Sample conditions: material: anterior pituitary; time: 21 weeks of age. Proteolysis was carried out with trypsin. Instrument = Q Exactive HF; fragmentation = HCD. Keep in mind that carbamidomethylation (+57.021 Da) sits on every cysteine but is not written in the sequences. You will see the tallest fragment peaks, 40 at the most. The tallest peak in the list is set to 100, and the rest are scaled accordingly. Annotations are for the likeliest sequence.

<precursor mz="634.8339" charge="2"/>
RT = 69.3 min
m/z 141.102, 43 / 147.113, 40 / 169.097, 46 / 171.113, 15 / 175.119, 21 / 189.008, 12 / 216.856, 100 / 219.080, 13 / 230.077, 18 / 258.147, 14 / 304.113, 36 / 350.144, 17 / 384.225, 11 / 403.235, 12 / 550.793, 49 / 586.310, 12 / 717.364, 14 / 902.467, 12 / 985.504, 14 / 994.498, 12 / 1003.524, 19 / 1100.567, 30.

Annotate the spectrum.
141.102 = a2; 147.113 = y1; 169.097 = b2; 258.147 = y2-NH3; 384.225 = int PTGK; 403.235 = y3; 550.793 = y10^2; 586.310 = y11^2; 717.364 = y6; 902.467 = y8; 985.504 = y9-H2O; 994.498 = b10; 1003.524 = y9; 1100.567 = y10

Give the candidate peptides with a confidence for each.
* PAPTGKNEAQQK | almost certain

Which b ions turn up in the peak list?
b2 and b10.

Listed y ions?
y1, y3, y6, y8, y9, y10 and y11.

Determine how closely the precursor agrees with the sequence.
The calculated m/z equals 634.8333; accordingly, the error equals +0.9 ppm.

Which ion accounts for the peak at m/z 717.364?
It is y6 at m/z 717.364: the last 6 residues (NEAQQK), charge 1+.